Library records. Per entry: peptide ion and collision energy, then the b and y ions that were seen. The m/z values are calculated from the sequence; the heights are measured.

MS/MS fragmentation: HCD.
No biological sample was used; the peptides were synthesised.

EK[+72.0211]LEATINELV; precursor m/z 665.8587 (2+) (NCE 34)
118.0863 = 16 (y1)
231.1703 = 75 (y2)
330.1660 = 65 (b2)
360.2129 = 2 (y3)
372.6924 = 5 (b6++)
429.2344 = 3 (b7++)
443.2500 = 68 (b3)
474.2558 = 2 (y4)
486.2558 = 2 (b8++)
550.7772 = 8 (b9++)
572.2926 = 36 (b4)
587.3399 = 2 (y5)
607.3192 = 4 (b10++)
643.3297 = 38 (b5)
744.3774 = 100 (b6)
857.4615 = 22 (b7)
971.5044 = 19 (b8)
1001.5513 = 11 (y9)
1100.5470 = 29 (b9)

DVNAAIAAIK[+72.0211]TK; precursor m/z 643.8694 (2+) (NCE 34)
147.1128 = 14 (y1)
215.1026 = 31 (b2)
248.1605 = 11 (y2)
329.1456 = 56 (b3)
400.1827 = 50 (b4)
448.2766 = 51 (y3)
471.2198 = 26 (b5)
561.3607 = 25 (y4)
584.3038 = 5 (b6)
632.3978 = 38 (y5)
655.3409 = 2 (b7)
703.4349 = 100 (y6)
726.3781 = 2 (b8)
816.5189 = 74 (y7)
887.5560 = 59 (y8)
958.5931 = 20 (y9)
1072.6361 = 21 (y10)

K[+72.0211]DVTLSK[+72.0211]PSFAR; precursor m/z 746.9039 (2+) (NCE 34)
175.1190 = 68 (y1)
246.1561 = 6 (y2)
316.1503 = 85 (b2)
415.2187 = 46 (b3)
480.2565 = 4 (y4)
516.2664 = 12 (b4)
577.3093 = 67 (y5)
624.3295 = 4 (b10++)
777.4254 = 26 (y6)
864.4574 = 96 (y7)
977.5414 = 56 (y8)
1078.5891 = 100 (y9)
1177.6576 = 44 (y10)
1292.6844 = 24 (y11)

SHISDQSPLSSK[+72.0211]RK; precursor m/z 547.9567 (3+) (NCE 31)
147.1128 = 12 (y1)
225.0982 = 100 (b2)
303.2139 = 1 (y2)
334.6536 = 6 (b6++)
338.1823 = 32 (b3)
339.2007 = 30 (y5++)
378.1696 = 19 (b7++)
425.2143 = 3 (b4)
426.6960 = 2 (b8++)
444.2691 = 32 (y7++)
483.2380 = 3 (b9++)
487.7851 = 4 (y8++)
503.3300 = 3 (y3)
540.2413 = 9 (b5)
551.8144 = 11 (y9++)
590.3621 = 16 (y4)
652.8439 = 43 (y11++)
668.2998 = 24 (b6)
677.3940 = 52 (y5)
709.3859 = 46 (y12++)
755.3318 = 10 (b7)
790.4781 = 19 (y6)
887.5309 = 80 (y7)
974.5629 = 9 (y8)
1217.6484 = 2 (y10)

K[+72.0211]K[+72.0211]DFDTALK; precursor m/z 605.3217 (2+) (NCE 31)
147.1128 = 81 (y1)
260.1969 = 49 (y2)
331.2340 = 9 (y3)
332.1711 = 2 (b4++)
401.2395 = 37 (b2)
405.2056 = 7 (y7++)
432.2816 = 30 (y4)
440.2083 = 15 (b6++)
475.7269 = 2 (b7++)
505.2637 = 18 (y8++)
516.2664 = 16 (b3)
547.3086 = 6 (y5)
694.3770 = 34 (y6)
778.3618 = 13 (b5)
809.4039 = 100 (y7)
950.4465 = 7 (b7)
1009.5201 = 28 (y8)

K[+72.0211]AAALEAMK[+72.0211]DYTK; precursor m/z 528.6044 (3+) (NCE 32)
147.1128 = 66 (y1)
206.1155 = 3 (y3++)
248.1605 = 18 (y2)
272.1605 = 34 (b2)
343.1976 = 58 (b3)
363.6871 = 6 (y5++)
411.2238 = 38 (y3)
414.2347 = 61 (b4)
429.2073 = 24 (y6++)
464.7259 = 2 (y7++)
526.2507 = 61 (y4)
527.3188 = 41 (b5)
587.2946 = 13 (b10++)
656.3614 = 49 (b6)
726.3668 = 100 (y5)
857.4073 = 40 (y6)
928.4445 = 30 (y7)
1057.4871 = 5 (y8)

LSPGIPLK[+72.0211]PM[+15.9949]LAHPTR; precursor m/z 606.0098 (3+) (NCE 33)
175.1190 = 11 (y1)
201.1234 = 17 (b2)
255.6428 = 2 (y4++)
276.1666 = 1 (y2)
291.1613 = 1 (y5++)
298.1761 = 1 (b3)
355.1976 = 13 (b4)
373.2194 = 28 (y3)
421.2211 = 2 (y7++)
468.2816 = 7 (b5)
469.7475 = 29 (y8++)
510.2783 = 18 (y4)
565.3344 = 1 (b6)
569.8055 = 28 (y9++)
581.3154 = 12 (y5)
626.3475 = 4 (y10++)
674.8739 = 100 (y11++)
678.4185 = 7 (b7)
694.3995 = 8 (y6)
731.4160 = 3 (y12++)
808.4531 = 2 (y14++)
841.4349 = 4 (y7)
938.4877 = 90 (y8)
1138.6038 = 10 (y9)
1251.6877 = 2 (y10)
1348.7406 = 5 (y11)

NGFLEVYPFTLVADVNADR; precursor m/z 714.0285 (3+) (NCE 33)
172.0717 = 10 (b2)
175.1190 = 44 (y1)
290.1459 = 3 (y2)
319.1401 = 42 (b3)
361.1830 = 6 (y3)
432.2242 = 6 (b4)
475.2259 = 15 (y4)
561.2667 = 8 (b5)
574.2944 = 45 (y5)
659.3435 = 3 (y12++)
660.3351 = 12 (b6)
689.3213 = 54 (y6)
760.3584 = 100 (y7)
823.3985 = 15 (b7)
859.4268 = 52 (y8)
972.5109 = 21 (y9)
1073.5586 = 19 (y10)
1168.5674 = 4 (b10)
1317.6797 = 13 (y12)

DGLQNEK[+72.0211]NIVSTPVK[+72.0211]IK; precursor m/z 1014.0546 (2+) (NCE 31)
147.1128 = 3 (y1)
260.1969 = 8 (y2)
286.1397 = 2 (b3)
460.3130 = 5 (y3)
559.3813 = 1 (y4)
656.4341 = 18 (y5)
657.2839 = 14 (b6)
750.4376 = 1 (y12++)
757.4818 = 12 (y6)
844.5139 = 24 (y7)
857.4000 = 100 (b7)
941.0018 = 6 (b16++)
943.5823 = 17 (y8)
1056.6664 = 10 (y9)
1084.5270 = 6 (b9)
1170.7092 = 28 (y10)
1183.5953 = 1 (b10)
1370.8253 = 16 (y11)
1499.8679 = 4 (y12)

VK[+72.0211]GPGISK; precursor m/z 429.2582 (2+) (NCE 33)
147.1128 = 22 (y1)
234.1448 = 44 (y2)
300.1918 = 18 (b2)
347.2289 = 8 (y3)
357.2133 = 6 (b3)
379.7240 = 10 (y7++)
404.2504 = 5 (y4)
501.3031 = 44 (y5)
511.2875 = 5 (b5)
558.3246 = 100 (y6)
624.3715 = 2 (b6)
758.4407 = 48 (y7)

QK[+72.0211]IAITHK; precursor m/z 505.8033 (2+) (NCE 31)
147.1128 = 65 (y1)
249.6554 = 3 (y4++)
284.1717 = 72 (y2)
329.1819 = 31 (b2)
341.7159 = 7 (y6++)
385.2194 = 35 (y3)
432.7505 = 20 (b7++)
498.3035 = 30 (y4)
513.3031 = 19 (b4)
569.3406 = 90 (y5)
626.3872 = 1 (b5)
682.4246 = 100 (y6)
864.4938 = 9 (b7)
882.5407 = 13 (y7)

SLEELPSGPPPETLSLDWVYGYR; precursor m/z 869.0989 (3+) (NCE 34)
175.1190 = 95 (y1)
201.1234 = 100 (b2)
330.1660 = 48 (b3)
338.1823 = 15 (y2)
395.2037 = 17 (y3)
459.2086 = 58 (b4)
558.2671 = 45 (y4)
572.2926 = 25 (b5)
657.3355 = 37 (y5)
756.3774 = 18 (b7)
843.4148 = 67 (y6)
848.4225 = 40 (y14++)
958.4418 = 80 (y7)
1071.5258 = 14 (y8)
1158.5579 = 60 (y9)
1271.6418 = 16 (y10)
1598.7849 = 34 (y13)
1695.8376 = 14 (y14)